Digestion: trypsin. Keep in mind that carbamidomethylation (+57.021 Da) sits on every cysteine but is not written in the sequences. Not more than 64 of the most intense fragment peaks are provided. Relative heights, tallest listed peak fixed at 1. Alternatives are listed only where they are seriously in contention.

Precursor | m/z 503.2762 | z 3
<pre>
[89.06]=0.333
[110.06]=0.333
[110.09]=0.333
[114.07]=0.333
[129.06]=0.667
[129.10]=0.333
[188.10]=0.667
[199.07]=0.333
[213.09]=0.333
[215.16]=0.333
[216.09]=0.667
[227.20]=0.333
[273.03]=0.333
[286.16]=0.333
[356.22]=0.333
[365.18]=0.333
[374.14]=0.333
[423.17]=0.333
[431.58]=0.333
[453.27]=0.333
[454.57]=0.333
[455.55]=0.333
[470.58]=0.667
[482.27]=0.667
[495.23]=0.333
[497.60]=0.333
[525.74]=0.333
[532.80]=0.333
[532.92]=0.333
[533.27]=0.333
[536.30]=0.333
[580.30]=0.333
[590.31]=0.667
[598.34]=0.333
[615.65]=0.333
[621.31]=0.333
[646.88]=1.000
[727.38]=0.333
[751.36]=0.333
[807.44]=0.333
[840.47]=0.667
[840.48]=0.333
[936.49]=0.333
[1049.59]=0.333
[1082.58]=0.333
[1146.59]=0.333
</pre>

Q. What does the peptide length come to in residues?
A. It has 13 residues.

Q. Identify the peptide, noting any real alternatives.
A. NTPIEILHSQVEK
Probability correct: 0.99

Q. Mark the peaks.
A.
590.31 y5
727.38 y6
840.47 y7
1082.58 y9
598.34 y10++
646.88 y11++
431.58 y11+++
216.09 b2
532.80 y9-H2O++
533.27 y9-NH3++
199.07 b2-NH3
188.10 a2
497.60 p-NH3+++
356.22 IEI internal
453.27 PIEI internal